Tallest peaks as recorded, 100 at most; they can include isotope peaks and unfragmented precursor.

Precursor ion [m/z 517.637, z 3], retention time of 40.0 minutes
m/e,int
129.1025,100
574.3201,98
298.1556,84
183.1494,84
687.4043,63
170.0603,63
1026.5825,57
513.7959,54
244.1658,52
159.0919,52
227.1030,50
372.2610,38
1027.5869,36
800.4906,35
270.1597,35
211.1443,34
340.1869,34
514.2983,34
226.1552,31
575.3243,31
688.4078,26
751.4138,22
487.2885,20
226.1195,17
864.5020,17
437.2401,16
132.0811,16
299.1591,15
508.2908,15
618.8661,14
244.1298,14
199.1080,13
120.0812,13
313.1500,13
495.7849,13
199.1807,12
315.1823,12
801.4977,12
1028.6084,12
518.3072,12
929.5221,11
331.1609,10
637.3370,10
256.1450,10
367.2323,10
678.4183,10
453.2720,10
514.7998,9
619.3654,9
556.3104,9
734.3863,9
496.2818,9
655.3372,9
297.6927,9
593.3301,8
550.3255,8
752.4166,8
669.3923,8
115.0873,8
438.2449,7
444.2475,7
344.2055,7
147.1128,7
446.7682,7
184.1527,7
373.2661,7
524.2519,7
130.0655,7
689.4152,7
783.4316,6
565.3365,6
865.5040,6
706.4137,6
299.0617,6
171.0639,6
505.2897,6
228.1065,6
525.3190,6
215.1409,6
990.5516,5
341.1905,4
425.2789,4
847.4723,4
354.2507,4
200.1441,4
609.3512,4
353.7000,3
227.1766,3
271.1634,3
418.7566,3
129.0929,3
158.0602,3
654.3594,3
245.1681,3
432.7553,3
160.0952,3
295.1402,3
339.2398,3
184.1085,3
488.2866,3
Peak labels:
y1-H2O	129.1025
y1	147.1128
immonium W	159.0919
immonium W M+1	160.0952
internal PL-CO	183.1494
internal PL-CO M+1	184.1527
internal PE-CO	199.1080
internal LL-CO	199.1807
internal PL	211.1443
y2-H2O	226.1552
internal PE	227.1030
internal LL	227.1766
internal PE M+1	228.1065
internal DK	244.1298
y2	244.1658
y2 M+1	245.1681
b2-NH3	298.1556
b2-NH3 M+1	299.1591
internal SDK-H2O	313.1500
b2	315.1823
internal SDK	331.1609
internal KPL	339.2398
internal LPE	340.1869
internal LPE M+1	341.1905
y6^2	344.2055
y3-H2O	354.2507
y3	372.2610
y3 M+1	373.2661
b7^2	432.7553
internal PLPE	437.2401
internal PLPE M+1	438.2449
internal LSDK	444.2475
internal LPEL	453.2720
y4	487.2885
b4-NH3	508.2908
y9^2	513.7959
y9^2 M+1	514.2983
y9^2 M+2	514.7998
b4	525.3190
internal PLPEL	550.3255
y5-H2O	556.3104
y5	574.3201
y5 M+1	575.3243
y11^2	618.8661
y11^2 M+1	619.3654
y6-H2O	669.3923
y6	687.4043
y6 M+1	688.4078
y6 M+2	689.4152
b6-NH3	734.3863
b6	751.4138
b6 M+1	752.4166
y7	800.4906
y7 M+1	801.4977
b7-NH3	847.4723
b7	864.5020
b7 M+1	865.5040
y9	1026.5825
y9 M+1	1027.5869
Call: WKPLPELLSDKPK
Chance of being right: 99%
Modifications: none | Monoisotopic mass: 1549.8868 Da | Explained intensity: 78% | Backbone bonds with an ion: 9 of 12 | Organism: Homo sapiens | Measured neutral mass: 1549.889 Da | Order taken from the database: W1-K2, P3-L4, P5-E6

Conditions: Taxonomy: Homo sapiens. Fragmentation: HCD.